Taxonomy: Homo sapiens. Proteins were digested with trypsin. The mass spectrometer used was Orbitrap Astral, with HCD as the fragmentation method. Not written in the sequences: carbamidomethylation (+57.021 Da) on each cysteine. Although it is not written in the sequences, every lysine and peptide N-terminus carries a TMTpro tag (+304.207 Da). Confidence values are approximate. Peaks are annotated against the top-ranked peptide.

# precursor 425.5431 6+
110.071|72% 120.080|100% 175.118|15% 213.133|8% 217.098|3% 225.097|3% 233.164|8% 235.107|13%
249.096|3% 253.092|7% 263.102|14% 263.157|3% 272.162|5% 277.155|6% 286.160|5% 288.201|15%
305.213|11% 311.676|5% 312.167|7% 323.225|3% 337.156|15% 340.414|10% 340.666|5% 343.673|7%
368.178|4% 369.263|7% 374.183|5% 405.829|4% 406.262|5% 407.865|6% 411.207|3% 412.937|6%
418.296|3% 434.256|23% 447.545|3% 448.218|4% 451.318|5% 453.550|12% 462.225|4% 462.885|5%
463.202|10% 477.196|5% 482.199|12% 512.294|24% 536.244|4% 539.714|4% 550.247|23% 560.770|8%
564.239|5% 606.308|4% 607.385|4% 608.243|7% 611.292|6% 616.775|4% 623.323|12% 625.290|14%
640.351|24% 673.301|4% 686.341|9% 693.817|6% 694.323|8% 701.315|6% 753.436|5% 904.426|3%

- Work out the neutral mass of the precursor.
  It comes to 2547.215 Da, via (m/z − 1.00728) × 6.

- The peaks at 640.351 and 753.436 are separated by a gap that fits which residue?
  Observed difference: 113.085. Matching residue: leucine or isoleucine (L/I). Residue mass: 113.084.

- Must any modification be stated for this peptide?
  No, none.

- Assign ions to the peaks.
  120.080 is immonium F, 110.071 is immonium H, 512.294 is y(4), 640.351 is y(5), 550.247 is b(10)^3, 434.256 is b(1), 175.118 is y(1), 288.201 is y(2), 625.290 is b(7)^2, 263.102 is internal FD, 235.107 is internal FD-CO, 623.323 is y(5)-NH3, 305.213 is tag ion, 686.341 is b(3), 560.770 is b(6)^2, 694.323 is b(8)^2 iso1, 213.133 is y(3)^2, 312.167 is y(5)-NH3^2, 253.092 is internal HD, 343.673 is b(3)^2, 277.155 is b(2)-H2O^2, 693.817 is b(8)^2, 753.436 is y(6), 462.885 is b(8)^3, 311.676 is y(5)-H2O^2, 406.262 is a(1), 286.160 is b(2)^2, 564.239 is internal YRDE, 374.183 is b(6)^3, 616.775 is b(7)-NH3^2, 225.097 is internal SH

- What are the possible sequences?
  #1 EHDYRDEHFDFIQSHIR | 0.99